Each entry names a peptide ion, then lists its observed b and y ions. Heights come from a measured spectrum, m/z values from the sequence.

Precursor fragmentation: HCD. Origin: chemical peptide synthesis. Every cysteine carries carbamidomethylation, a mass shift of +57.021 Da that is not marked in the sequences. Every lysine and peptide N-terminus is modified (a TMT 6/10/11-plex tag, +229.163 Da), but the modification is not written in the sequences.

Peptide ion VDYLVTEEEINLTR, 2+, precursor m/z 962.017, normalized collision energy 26
175.119	20	y1
329.239	40	b1
444.266	100	b2
607.329	30	b3
616.378	20	y5
720.413	40	b4
745.420	20	y6
819.481	40	b5
874.463	20	y7
920.529	10	b6
1003.505	10	y8
1049.572	20	b7
1104.553	40	y9
1178.614	10	b8
1203.622	30	y10
1307.657	20	b9
1316.706	20	y11
1479.769	50	y12
1594.796	20	y13

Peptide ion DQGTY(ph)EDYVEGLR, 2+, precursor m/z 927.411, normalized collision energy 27
175.119	33	y1
288.203	4	y2
345.197	55	b1
345.224	30	y3
473.256	39	b2
474.267	23	y4
530.277	9	b3
573.336	10	y5
631.325	7	b4
736.399	100	y6
851.426	10	y7
1003.397	8	b6
1118.424	76	b7
1281.487	10	b8
1380.556	14	b9
1381.567	23	y11
1509.598	26	b10
1566.620	5	b11
1679.704	9	b12

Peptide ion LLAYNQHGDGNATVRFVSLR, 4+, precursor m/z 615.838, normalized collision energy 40
175.119	54	y1
288.203	5	y2
343.254	35	b1
375.235	8	y3
389.240	1	y6(2+)
438.774	2	y7(2+)
456.338	54	b2
474.303	8	y4
489.298	2	y8(2+)
510.271	12	y14(3+)
524.817	3	y9(2+)
527.375	99	b3
535.303	2	b7(2+)
581.838	3	y10(2+)
610.349	82	y11(2+)
621.372	18	y5
667.862	15	y12(2+)
690.439	45	b4
696.373	100	y13(2+)
706.860	7	b11(2+)
742.378	6	b12(2+)
764.903	25	y14(2+)
777.473	3	y6
804.482	41	b5
828.932	3	y15(2+)
885.953	3	y16(2+)
932.540	20	b6
967.485	3	y17(2+)
1059.546	2	y19(2+)
1219.691	2	y11

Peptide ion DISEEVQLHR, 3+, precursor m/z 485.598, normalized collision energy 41
156.593	8	y2(2+)
175.119	82	y1
213.135	2	y3(2+)
312.178	42	y2
345.197	82	b1
425.262	54	y3
458.281	65	b2
545.313	71	b3
553.320	76	y4
652.389	30	y5
674.356	100	b4
781.432	12	y6
803.398	79	b5
902.467	7	b6
910.474	3	y7
1030.525	3	b7

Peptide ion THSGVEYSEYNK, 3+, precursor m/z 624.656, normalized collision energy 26
245.663	2	y2(2+)
306.669	8	b4(2+)
327.195	10	y3(2+)
356.203	20	b5(2+)
376.276	23	y1
391.716	2	y4(2+)
420.724	100	b6(2+)
435.232	2	y5(2+)
468.277	8	b2
490.319	66	y2
502.256	54	b7(2+)
516.764	6	y6(2+)
545.772	30	b8(2+)
555.309	2	b3
610.293	80	b9(2+)
612.330	5	b4
653.382	78	y3
691.825	22	b10(2+)
711.399	15	b5
748.846	9	b11(2+)
782.425	35	y4
840.441	21	b6
869.457	39	y5
1003.505	12	b7
1032.520	17	y6
1090.537	4	b8
1161.562	5	y7
1219.579	7	b9

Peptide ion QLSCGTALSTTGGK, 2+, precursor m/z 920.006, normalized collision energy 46
358.229	100	b1
376.276	19	y1
433.297	7	y2
471.313	25	b2
490.319	15	y3
558.345	16	b3
591.366	10	y4
692.414	5	y5
718.376	8	b4
775.397	10	b5
779.446	5	y6
876.445	12	b6
892.530	3	y7
947.482	7	b7
963.567	2	y8
1060.566	2	b8

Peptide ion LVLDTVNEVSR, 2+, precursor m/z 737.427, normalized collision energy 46
175.119	54	y1
262.151	15	y2
343.254	100	b1
361.219	24	y3
442.323	49	b2
490.262	5	y4
555.407	20	b3
604.305	6	y5
670.434	68	b4
703.373	6	y6
771.481	31	b5
804.421	35	y7
870.550	7	b6
919.448	5	y8
984.593	5	b7
1032.532	4	y9
1113.635	1	b8
1131.600	4	y10

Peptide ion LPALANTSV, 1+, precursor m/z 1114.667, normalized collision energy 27
343.254	73	b1
420.209	1	y4
440.307	5	b2
491.246	2	y5
511.344	28	b3
604.330	3	y6
624.428	53	b4
695.465	51	b5
772.420	100	y8
809.508	32	b6
910.556	35	b7
997.588	21	b8

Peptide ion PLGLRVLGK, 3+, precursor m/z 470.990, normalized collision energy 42
327.223	3	b1
376.276	22	y1
383.760	22	b5(2+)
433.297	100	y2
440.307	23	b2
457.821	3	y6(2+)
486.332	9	y7(2+)
497.328	66	b3
518.347	4	b8(2+)
542.874	10	y8(2+)
546.381	64	y3
610.413	20	b4
645.450	32	y4